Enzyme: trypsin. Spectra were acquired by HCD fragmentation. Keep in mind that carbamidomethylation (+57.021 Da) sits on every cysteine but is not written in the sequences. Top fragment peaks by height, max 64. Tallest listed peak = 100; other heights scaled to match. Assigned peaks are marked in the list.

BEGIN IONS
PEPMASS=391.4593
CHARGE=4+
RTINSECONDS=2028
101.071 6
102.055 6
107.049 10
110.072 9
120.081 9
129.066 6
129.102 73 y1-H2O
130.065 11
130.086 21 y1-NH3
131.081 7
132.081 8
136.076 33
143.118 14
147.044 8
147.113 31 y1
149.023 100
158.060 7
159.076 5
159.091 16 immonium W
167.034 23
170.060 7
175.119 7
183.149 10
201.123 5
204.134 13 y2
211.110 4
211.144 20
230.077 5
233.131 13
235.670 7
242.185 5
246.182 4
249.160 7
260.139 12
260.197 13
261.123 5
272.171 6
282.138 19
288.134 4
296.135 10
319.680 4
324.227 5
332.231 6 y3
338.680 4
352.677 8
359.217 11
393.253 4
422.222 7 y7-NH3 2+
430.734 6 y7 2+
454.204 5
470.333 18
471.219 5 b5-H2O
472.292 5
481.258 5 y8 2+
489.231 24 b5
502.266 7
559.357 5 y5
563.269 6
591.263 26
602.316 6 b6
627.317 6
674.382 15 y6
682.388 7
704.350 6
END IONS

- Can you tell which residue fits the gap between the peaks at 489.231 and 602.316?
  The gap comes to 113.085. The residue that fits is leucine or isoleucine (L/I), residue mass 113.084.

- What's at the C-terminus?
  Lysine (K)

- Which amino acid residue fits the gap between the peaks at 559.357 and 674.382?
  Between the peaks lies a gap of 115.025, matching aspartate (D), for which the residue mass is 115.027.

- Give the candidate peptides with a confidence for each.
  KSASDLTWDNLKGK
Conf.: confident

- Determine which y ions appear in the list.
  y1, y2, y3, y5, y6, y7 and y8.

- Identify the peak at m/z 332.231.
  m/z 332.231, ion y3, the last 3 residues (KGK), charge 1+.

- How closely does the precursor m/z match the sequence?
  The calculated m/z comes out at 391.4598, for an error of -1.2 ppm.